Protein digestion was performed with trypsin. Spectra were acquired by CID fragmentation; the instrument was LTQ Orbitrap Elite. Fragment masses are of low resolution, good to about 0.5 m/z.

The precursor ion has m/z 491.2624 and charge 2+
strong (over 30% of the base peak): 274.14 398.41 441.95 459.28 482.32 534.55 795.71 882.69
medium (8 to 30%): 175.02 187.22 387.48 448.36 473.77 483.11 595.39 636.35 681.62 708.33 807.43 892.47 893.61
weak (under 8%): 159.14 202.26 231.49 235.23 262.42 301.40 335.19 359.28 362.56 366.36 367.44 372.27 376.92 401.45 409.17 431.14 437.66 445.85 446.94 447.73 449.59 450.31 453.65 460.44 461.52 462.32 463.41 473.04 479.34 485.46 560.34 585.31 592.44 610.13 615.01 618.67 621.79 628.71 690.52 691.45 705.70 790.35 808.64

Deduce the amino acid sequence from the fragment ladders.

Precursor neutral mass is 980.510 Da (m/z 491.2624, charge state 2+).

Beginning at water plus a proton (19.018), read the y ions from the C-terminus:
y1 175.02: +156.00 = R
y2 274.14: +99.12 = V
y3 387.48: +113.34 = L/I
y4 534.55: +147.07 = F
y5 681.62: +147.07 = possibly F, or M(+15.99)
y6 795.71: +114.09 = N
y7 882.69: +86.98 = S
Remainder from the last y ion to MH+: 98.83 = V

From a start of one proton (1.007), the b ions read from the N-terminal end:
b 187.22: +186.21 = a gap consistent with W, or A + D, or E + G, or S + V
b 301.40: +114.18 = N
b 448.36: +146.96 = possibly F, or M(+15.99)
b 595.39: +147.03 = F
b 708.33: +112.94 = L/I
b 807.43: +99.10 = V
Subtracting water and the last b ion from MH+: 156.08 = R

So far the sequence reads VSN<146.96>FLVR, with masses in place of the unread parts. Read L as L or I.

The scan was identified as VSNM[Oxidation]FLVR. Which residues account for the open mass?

- M[Oxidation]: calculated 147.035, observed 146.96
Calculated mass 980.511 Da; observed 980.510 Da.

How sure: 0.99
Annotation: 175.02 -> y1, 187.22 -> b2, 274.14 -> y2, 301.40 -> b3, 387.48 -> y3, 398.41 -> y6^2, 441.95 -> y7^2, 448.36 -> b4, 482.32 -> parent-H2O^2, 534.55 -> y4, 595.39 -> b5, 681.62 -> y5, 690.52 -> b6-H2O, 708.33 -> b6, 795.71 -> y6, 807.43 -> b7, 882.69 -> y7